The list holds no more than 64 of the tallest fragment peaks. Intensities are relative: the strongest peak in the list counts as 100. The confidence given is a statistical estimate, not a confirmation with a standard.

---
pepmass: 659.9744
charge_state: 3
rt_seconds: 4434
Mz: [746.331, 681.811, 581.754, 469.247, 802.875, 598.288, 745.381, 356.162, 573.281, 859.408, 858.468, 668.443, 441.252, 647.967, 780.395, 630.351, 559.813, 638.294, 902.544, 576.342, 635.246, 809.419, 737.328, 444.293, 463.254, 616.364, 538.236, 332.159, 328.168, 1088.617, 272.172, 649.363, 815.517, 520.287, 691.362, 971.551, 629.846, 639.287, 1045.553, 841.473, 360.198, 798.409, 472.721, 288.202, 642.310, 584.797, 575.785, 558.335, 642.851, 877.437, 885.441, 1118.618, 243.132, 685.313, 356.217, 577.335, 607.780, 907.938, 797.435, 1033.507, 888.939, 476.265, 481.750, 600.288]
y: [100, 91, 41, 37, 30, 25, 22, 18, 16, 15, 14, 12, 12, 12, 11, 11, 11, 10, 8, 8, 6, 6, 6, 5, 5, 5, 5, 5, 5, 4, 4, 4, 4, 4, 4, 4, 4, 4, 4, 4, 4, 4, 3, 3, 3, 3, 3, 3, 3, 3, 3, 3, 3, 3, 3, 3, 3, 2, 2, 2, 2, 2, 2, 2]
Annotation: 472.721 [y(8)++] | 538.236 [y(9)++] | 581.754 [y(10)++] | 638.294 [y(11)++] | 681.811 [y(12)++] | 746.331 [y(13)++] | 802.875 [y(14)++] | 859.408 [y(15)++] | 573.281 [y(15)+++] | 737.328 [y(13)-H2O++] | 356.162 [b(3)-H2O] | 469.247 [b(4)-H2O] | 598.288 [b(5)-H2O] | 685.313 [b(6)-H2O] | 798.409 [b(7)-H2O] | 885.441 [b(8)-H2O] | 243.132 [int LE] | 356.217 [int LLE]
Best match: EMLLESISMHDDSITEK
Confidence: 0.99
Modifications: none
Calculated monoisotopic mass: 1976.9071 Da
Mass error: -2.9 ppm
Intensity explained: 62%
Bond coverage: 8 of 16
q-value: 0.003
Stretches of unproven order: E1-M2, H10-K17

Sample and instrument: Proteins were cut into peptides with trypsin. Data were collected with CID fragmentation on LTQ Orbitrap Velos.